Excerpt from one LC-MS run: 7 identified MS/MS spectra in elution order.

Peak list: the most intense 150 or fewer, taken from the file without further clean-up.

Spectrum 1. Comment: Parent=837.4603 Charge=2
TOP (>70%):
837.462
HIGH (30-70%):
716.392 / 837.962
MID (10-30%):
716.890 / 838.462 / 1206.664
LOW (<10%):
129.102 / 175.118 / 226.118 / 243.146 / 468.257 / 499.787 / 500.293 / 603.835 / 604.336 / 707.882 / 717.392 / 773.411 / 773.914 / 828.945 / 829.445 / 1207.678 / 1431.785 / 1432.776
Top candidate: KNPQPNKQLSNIHR
Confidence in the match: good, 90%
Monoisotopic mass: 1672.9121 Da; Neutral mass: 1672.906 Da; Order taken from the database: P3-Q4, P5-H13
What each peak is:
mz,ion
837.462,prec^2
837.962,prec^2 iso1
716.392,y12^2
1206.664,y10
716.890,y12^2 iso1
838.462,prec^2 iso2
603.835,y10^2
828.945,prec-NH3^2
226.118,b2-NH3
829.445,prec-NH3^2 iso1
175.118,y1
1431.785,y12
773.411,y13^2
1207.678,y10 iso1
773.914,y13^2 iso1
468.257,b4
1432.776,y12 iso1
604.336,y10^2 iso1
717.392,y12^2 iso2
707.882,y12-NH3^2
243.146,b2

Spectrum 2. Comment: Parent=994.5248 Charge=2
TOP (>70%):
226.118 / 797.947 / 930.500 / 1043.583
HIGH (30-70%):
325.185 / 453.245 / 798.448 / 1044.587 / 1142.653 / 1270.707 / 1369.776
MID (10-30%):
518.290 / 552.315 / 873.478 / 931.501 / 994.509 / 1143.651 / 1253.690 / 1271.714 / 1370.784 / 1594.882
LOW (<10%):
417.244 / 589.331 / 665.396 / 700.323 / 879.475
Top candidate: ETYPQVQVIGGNIATGAAAK
Confidence in the match: firm, 99%
Monoisotopic mass: 1987.0375 Da; Neutral mass: 1987.035 Da; Order taken from the database: E1-T2, P4-Q5, G11-I13, G16-K20
What each peak is:
mz,ion
930.500,y11
1043.583,y12
226.118,internal PQ
797.947,y17^2
1270.707,y14
798.448,y17^2 iso1
1142.653,y13
325.185,internal PQV
1044.587,y12 iso1
1369.776,y15
453.245,internal PQVQ
931.501,y11 iso1
1271.714,y14 iso1
552.315,internal PQVQV
1253.690,y14-NH3
1594.882,y17
1370.784,y15 iso1
873.478,y10
1143.651,y13 iso1
518.290,y6
589.331,y7
879.475,y18^2
700.323,b6-H2O
665.396,internal PQVQVI
417.244,y5

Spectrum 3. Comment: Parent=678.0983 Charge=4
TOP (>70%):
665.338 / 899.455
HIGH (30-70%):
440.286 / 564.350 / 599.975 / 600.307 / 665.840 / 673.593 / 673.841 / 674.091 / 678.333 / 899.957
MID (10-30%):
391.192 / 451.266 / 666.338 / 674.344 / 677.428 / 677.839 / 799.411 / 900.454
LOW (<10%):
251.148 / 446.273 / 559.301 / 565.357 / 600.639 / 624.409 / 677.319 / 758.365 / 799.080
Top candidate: QWFSLHLPGKADPDLSRAEDASLR
Confidence in the match: good, 90%
Monoisotopic mass: 2708.3671 Da; Neutral mass: 2708.364 Da; Order taken from the database: Q1-W2, F3-L7, P8-K10, A11-D12, P13-D14, L15-D20, A21-R24
What each peak is:
mz,ion
665.338,y12^2
899.455,y17^2
899.957,y17^2 iso1
665.840,y12^2 iso1
673.841,prec-NH3^4
674.091,prec-NH3^4 iso1
599.975,y17^3
600.307,y17^3 iso1
673.593,prec-H2O^4
674.344,prec-NH3^4 iso2
900.454,y17^2 iso2
666.338,y12^2 iso2
451.266,internal SLHL
391.192,b6-H2O^2
799.411,y22^3 iso1
446.273,y4
251.148,internal LH
559.301,y10^2
799.080,y22^3
600.639,y17^3 iso2
758.365,y14^2

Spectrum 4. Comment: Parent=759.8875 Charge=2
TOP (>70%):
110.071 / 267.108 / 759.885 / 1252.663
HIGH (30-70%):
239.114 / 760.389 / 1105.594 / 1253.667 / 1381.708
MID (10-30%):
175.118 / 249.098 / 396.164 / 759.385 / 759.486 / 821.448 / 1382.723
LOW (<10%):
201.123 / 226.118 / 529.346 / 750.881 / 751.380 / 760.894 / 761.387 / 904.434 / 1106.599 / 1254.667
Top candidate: HEFGNLYEQLLR
Confidence in the match: firm, 99%
Monoisotopic mass: 1517.7627 Da; Neutral mass: 1517.760 Da; Order taken from the database: G4-L6, Y7-E8, Q9-L11
What each peak is:
mz,ion
1252.663,y10
267.108,b2
110.071,imm H
759.885,prec^2
760.389,prec^2 iso1
1253.667,y10 iso1
239.114,a2
1381.708,y11
1105.594,y9
249.098,b2-H2O
396.164,b3-H2O
175.118,y1
1382.723,y11 iso1
821.448,y6
1106.599,y9 iso1
751.380,prec-NH3^2
750.881,prec-H2O^2
760.894,prec^2 iso2
1254.667,y10 iso2
529.346,y4

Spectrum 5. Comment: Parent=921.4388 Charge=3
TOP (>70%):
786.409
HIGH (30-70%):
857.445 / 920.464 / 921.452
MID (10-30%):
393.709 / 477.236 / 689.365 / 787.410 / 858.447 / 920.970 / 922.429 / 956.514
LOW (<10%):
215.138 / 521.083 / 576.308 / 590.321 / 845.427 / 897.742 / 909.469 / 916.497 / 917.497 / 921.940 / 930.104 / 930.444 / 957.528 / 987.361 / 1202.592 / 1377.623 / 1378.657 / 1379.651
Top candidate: IYAEIVGYGATSDGYDMVAPSGEGAIR
Confidence in the match: good, 90%
Monoisotopic mass: 2761.2905 Da; Neutral mass: 2761.295 Da; Order taken from the database: I1-E4, V6-Y8, G9-Y15, D16-M17, S21-R27
What each peak is:
mz,ion
786.409,y8
857.445,y9
787.410,y8 iso1
393.709,y8^2
858.447,y9 iso1
956.514,y10
689.365,y7
477.236,b4
909.469,b8
590.321,b5
1202.592,y12

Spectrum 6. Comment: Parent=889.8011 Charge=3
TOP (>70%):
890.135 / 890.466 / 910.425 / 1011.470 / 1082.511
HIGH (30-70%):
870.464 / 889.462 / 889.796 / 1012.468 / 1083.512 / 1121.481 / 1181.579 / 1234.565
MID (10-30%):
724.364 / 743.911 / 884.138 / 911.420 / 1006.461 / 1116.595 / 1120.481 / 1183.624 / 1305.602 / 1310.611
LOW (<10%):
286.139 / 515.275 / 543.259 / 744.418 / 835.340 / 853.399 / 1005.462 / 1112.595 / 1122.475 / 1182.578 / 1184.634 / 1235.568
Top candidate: VAEGEFLKIEKLEVATGESVTFDR
Confidence in the match: good, 90%
Monoisotopic mass: 2666.3803 Da; Neutral mass: 2666.381 Da; Order taken from the database: V1-E10, K11-L12, S19-R24
What each peak is:
mz,ion
1011.470,y9
890.466,prec^3 iso2
1082.511,y10
910.425,y8
890.135,prec^3 iso1
889.796,prec^3
1181.579,y11
1083.512,y10 iso1
1012.468,y9 iso1
724.364,y6
911.420,y8 iso1
743.911,b13^2
1310.611,y12
1116.595,b10
1182.578,y11 iso1
853.399,y7
744.418,b13^2 iso1

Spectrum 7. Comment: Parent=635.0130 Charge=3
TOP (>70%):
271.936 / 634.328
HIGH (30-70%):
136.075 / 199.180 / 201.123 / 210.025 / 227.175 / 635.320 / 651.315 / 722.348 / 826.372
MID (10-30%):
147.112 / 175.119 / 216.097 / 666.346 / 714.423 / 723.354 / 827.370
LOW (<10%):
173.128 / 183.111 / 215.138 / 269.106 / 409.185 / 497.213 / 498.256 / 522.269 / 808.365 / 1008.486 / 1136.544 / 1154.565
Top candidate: LLPAVTELSSGLAELSM[Oxidation]R
Confidence in the match: good, 90%
Monoisotopic mass: 1902.0132 Da; Neutral mass: 1902.017 Da; Order taken from the database: P3-L12, S16-M17
What each peak is:
mz,ion
199.180,a2
227.175,b2
722.348,y6
651.315,y5
175.119,y1
723.354,y6 iso1
409.185,y3
498.256,internal PAVTE
522.269,y4

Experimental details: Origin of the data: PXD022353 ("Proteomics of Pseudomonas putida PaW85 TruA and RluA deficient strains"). The sample under study is from Pseudomonas putida KT2440. Experimental condition: strain: PaW85 (KT2440 isogenic); material: whole cells; genotype: wild type; medium: M9 glucose + casamino acids; time: mid-log phase. The sample was digested using trypsin. Data were collected on LTQ Orbitrap XL.